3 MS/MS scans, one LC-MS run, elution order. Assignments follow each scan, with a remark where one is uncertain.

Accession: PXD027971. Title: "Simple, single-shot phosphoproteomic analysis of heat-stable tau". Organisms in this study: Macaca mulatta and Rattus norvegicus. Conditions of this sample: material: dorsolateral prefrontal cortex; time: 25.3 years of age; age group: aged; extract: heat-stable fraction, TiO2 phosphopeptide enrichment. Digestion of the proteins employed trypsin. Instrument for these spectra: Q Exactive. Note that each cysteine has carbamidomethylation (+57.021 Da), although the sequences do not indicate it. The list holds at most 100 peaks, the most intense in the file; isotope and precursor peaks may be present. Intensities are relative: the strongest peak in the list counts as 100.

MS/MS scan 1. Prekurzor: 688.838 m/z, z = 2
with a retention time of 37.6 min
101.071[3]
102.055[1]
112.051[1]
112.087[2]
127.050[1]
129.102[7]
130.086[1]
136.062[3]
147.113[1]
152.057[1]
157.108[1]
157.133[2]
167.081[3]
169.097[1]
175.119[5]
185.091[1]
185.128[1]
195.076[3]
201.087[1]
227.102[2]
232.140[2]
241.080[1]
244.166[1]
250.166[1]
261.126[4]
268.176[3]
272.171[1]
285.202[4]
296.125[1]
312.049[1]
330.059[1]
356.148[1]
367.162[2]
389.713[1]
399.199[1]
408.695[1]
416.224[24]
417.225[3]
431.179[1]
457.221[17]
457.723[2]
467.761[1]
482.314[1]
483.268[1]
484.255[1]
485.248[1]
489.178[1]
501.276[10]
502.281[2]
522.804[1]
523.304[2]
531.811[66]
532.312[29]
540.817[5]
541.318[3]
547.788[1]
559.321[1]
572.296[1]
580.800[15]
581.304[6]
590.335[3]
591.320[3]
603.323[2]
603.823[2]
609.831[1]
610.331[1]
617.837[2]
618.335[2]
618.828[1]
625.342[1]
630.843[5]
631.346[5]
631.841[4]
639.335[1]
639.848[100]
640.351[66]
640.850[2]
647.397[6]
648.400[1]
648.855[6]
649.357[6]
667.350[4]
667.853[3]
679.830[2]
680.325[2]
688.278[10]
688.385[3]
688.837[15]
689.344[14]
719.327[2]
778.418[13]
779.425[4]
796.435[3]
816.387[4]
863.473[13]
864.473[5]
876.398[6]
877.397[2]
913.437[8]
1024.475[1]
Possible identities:
  TDKRPPVS[+79.9663]PSGR	0.90
Identified fragments: 112.087 -> imm(R-NH3); 157.108 -> y1-H2O; 167.081 -> int. PS-H2O; 175.119 -> y1; 185.091 -> int. PS; 232.140 -> y2; 285.202 -> int. KR; 389.713 -> y8-H3PO4^2; 399.199 -> y4-NH3; 416.224 -> y4; 417.225 -> y4 13C; 467.761 -> y9-H3PO4^2; 483.268 -> b4-H2O; 484.255 -> b4-NH3; 485.248 -> y5-H3PO4; 501.276 -> b4; 502.281 -> b4 13C; 531.811 -> y10-H3PO4^2; 532.312 -> y10-H3PO4^2 13C; 580.800 -> y10^2; 581.304 -> y10^2 13C; 639.848 -> parent-H3PO4^2; 640.351 -> parent-H3PO4^2 13C; 640.850 -> parent-H3PO4^2 13C2; 679.830 -> parent-H2O^2; 680.325 -> parent-H2O^2 13C; 688.837 -> parent^2; 689.344 -> parent^2 13C; 778.418 -> y8-H3PO4; 779.425 -> y8-H3PO4 13C; 863.473 -> b8-H3PO4; 864.473 -> b8-H3PO4 13C; 876.398 -> y8; 877.397 -> y8 13C

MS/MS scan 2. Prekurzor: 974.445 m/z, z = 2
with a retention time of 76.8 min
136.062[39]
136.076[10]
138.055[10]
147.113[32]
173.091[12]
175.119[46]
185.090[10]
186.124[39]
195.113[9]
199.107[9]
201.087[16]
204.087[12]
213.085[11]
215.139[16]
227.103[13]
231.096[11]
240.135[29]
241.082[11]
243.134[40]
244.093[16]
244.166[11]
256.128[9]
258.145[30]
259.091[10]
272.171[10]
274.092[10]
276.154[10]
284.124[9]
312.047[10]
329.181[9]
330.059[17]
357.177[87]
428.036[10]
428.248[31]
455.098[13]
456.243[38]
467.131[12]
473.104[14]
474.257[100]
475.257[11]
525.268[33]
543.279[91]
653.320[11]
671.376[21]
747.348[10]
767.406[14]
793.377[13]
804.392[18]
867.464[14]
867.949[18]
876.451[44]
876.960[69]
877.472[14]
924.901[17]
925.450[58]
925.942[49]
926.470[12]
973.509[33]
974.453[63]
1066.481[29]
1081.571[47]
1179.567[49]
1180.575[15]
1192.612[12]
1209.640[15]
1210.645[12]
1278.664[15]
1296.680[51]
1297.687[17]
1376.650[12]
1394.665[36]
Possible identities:
  LENVSQLS[+79.9663]LDKS[+79.9663]PTEK	0.90
Identified fragments: 147.113 -> y1; 199.107 -> int. PT; 213.085 -> int. TE-H2O; 215.139 -> a2; 231.096 -> int. TE; 243.134 -> b2; 244.093 -> int. EN; 258.145 -> y2-H2O; 276.154 -> y2; 329.181 -> a3; 357.177 -> b3; 428.248 -> a4; 456.243 -> b4; 474.257 -> y4; 475.257 -> y4 13C; 525.268 -> b5-H2O; 543.279 -> b5; 653.320 -> b6-H2O; 671.376 -> y6-H3PO4; 804.392 -> y14-H3PO4^2; 925.450 -> parent-H3PO4^2; 1066.481 -> y9-H3PO4; 1179.567 -> y10-H3PO4; 1180.575 -> y10-H3PO4 13C; 1209.640 -> b11-H3PO4; 1210.645 -> b11-H3PO4 13C; 1376.650 -> b12-H3PO4; 1394.665 -> y12-H3PO4

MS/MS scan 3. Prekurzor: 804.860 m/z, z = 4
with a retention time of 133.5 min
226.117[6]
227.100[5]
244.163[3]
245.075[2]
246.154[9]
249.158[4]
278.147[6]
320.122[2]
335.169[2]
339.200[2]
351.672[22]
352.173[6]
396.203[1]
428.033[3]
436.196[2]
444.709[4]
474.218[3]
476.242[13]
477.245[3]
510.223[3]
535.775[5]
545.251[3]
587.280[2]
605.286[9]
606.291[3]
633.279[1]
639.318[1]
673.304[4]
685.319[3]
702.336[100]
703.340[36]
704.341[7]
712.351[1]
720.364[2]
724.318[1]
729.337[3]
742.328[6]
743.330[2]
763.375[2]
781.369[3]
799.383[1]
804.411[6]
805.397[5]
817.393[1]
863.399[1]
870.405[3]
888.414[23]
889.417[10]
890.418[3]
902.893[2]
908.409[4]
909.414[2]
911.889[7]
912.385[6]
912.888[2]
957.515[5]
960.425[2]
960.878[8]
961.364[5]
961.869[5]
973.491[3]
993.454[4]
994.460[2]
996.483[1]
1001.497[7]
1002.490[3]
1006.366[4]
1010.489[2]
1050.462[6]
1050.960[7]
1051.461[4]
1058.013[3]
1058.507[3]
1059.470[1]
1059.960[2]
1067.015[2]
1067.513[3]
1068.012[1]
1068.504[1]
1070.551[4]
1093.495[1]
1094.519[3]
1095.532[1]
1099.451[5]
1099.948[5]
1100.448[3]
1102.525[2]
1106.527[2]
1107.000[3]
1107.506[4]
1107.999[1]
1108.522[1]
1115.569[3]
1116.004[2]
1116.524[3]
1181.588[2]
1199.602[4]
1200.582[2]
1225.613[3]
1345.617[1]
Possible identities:
  SEKEAQS[+79.9663]PS[+79.9663]PPHPISMGPPTLWPETEAR	0.65
  SEKEAQS[+79.9663]PSPPHPIS[+79.9663]MGPPTLWPETEAR	0.25
  SEKEAQSPS[+79.9663]PPHPIS[+79.9663]MGPPTLWPETEAR	0.05
Identified fragments (top candidate): 227.100 -> int. PE; 246.154 -> y2; 351.672 -> y6^2; 352.173 -> y6^2 13C; 436.196 -> y7-NH3^2; 444.709 -> y7^2; 474.218 -> b4; 476.242 -> y4; 477.245 -> y4 13C; 545.251 -> b5; 587.280 -> y5-H2O; 605.286 -> y5; 606.291 -> y5 13C; 673.304 -> b6; 685.319 -> y6-NH3; 702.336 -> y6; 703.340 -> y6 13C; 704.341 -> y6 13C2; 742.328 -> b7-H3PO4; 743.330 -> b7-H3PO4 13C; 870.405 -> y7-H2O; 888.414 -> y7; 889.417 -> y7 13C; 890.418 -> y7 13C2; 911.889 -> b17-H3PO4^2; 912.385 -> b17-H3PO4^2 13C; 912.888 -> b17-H3PO4^2 13C2; 960.425 -> b18-H3PO4^2; 960.878 -> b17^2; 1001.497 -> y8; 1006.366 -> b9-H3PO4; 1059.470 -> b20-H3PO4^2; 1099.451 -> b20-H2O^2; 1099.948 -> b20-H2O^2 13C; 1100.448 -> b20-H2O^2 13C2; 1116.004 -> b21-H3PO4^2; 1181.588 -> y10-H2O; 1199.602 -> y10